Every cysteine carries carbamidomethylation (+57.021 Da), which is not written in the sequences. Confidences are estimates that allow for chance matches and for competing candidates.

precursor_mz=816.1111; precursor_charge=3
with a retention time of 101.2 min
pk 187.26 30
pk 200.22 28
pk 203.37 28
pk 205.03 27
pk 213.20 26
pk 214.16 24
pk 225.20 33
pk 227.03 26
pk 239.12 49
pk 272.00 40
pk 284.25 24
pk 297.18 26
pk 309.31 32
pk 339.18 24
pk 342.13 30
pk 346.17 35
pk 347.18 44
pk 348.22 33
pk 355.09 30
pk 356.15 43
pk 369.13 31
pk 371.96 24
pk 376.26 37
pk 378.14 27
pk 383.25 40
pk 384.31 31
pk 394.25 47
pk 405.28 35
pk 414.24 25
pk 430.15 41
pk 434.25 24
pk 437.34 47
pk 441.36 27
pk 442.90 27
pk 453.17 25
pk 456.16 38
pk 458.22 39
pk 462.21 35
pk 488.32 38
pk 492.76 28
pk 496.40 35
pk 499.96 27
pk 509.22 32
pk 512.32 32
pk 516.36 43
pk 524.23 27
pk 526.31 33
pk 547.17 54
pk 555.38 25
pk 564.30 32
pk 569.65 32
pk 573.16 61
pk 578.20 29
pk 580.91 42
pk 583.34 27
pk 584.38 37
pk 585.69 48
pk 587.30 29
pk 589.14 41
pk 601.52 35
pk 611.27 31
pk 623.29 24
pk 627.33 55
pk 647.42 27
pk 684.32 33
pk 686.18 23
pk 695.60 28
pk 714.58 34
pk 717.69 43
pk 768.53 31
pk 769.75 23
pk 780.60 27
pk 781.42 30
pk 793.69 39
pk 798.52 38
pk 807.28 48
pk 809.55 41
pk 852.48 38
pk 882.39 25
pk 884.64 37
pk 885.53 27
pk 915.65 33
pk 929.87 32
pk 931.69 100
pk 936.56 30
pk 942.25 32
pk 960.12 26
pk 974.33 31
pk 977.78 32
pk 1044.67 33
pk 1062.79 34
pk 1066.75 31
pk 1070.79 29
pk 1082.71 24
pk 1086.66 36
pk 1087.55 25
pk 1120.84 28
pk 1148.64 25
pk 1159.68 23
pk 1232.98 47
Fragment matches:
200.22,b2
297.18,b3
488.32,y4
555.38,b5
717.69,y6
929.87,b17²⁺
931.69,y8
1044.67,y9 or b9
1232.98,y11
Candidate sequences: {"AKPEEFIQTGISTIDVQTSLIR": 0.99}
Elemental formula: C108H180N28O36
Calculated mass: 2445.3115 Da
Precursor mass error: -0.0 ppm
Intensity explained: 11%
Species: Deinococcus radiodurans

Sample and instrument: Taxonomy: Deinococcus radiodurans R1 = ATCC 13939 = DSM 20539. Proteolytic enzyme: trypsin. The fragments were produced by HCD. Fragment masses are of low resolution, good to about 0.5 m/z.